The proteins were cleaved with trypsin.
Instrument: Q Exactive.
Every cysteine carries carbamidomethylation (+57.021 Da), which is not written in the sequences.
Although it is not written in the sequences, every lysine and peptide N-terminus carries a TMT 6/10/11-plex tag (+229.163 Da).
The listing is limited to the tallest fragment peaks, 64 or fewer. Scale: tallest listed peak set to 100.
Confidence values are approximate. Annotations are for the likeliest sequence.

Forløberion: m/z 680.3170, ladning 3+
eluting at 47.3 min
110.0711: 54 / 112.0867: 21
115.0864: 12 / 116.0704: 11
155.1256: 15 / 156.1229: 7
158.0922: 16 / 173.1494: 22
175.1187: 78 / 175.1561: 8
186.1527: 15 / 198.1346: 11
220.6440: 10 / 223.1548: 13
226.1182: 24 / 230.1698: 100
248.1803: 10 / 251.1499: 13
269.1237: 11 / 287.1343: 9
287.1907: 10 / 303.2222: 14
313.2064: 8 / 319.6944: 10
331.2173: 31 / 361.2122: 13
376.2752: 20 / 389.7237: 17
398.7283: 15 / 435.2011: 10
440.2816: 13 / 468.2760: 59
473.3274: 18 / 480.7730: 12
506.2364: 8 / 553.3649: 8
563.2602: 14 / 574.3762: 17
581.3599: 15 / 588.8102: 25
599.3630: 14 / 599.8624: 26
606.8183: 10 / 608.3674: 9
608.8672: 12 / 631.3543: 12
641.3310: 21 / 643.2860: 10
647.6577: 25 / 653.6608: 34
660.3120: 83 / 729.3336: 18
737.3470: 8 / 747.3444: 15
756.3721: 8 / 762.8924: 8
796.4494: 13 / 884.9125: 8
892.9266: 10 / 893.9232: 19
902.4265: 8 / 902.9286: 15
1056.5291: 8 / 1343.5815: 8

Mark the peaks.
230.1698 (intact tag); 660.3120 (y6); 175.1187 (y1); 468.2760 (b2); 110.0711 (immonium H); 331.2173 (b1); 647.6577 (p-98^3); 226.1182 (int(PGA)); 641.3310 (b10-98^2); 112.0867 (immonium R-17); 729.3336 (y7-98); 389.7237 (b6-18^2); 158.0922 (y1-17); 581.3599 (b3); 398.7283 (b6^2); 303.2222 (a1); 563.2602 (y5); 440.2816 (a2); 223.1548 (int(HL-28)); 361.2122 (b5-18^2); 796.4494 (b6); 251.1499 (int(HL)); 319.6944 (b4^2); 643.2860 (y6-17); 606.8183 (b9^2); 435.2011 (y3); 287.1343 (y2-17); 737.3470 (y14-98^2); 1056.5291 (b8); 506.2364 (y4); 553.3649 (a3)

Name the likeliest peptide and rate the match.
- THLGTGMERS(ph)PGAMER	0.99

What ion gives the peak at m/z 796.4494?
That's b6 at m/z 796.4494, in other words the first 6 residues (THLGTG), charge 1+.

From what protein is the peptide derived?
Focal adhesion kinase 1 (PTK2, Q05397), residues 20 to 35.

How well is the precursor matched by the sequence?
The mass error is -1.8 ppm, as the calculated m/z is 680.3182.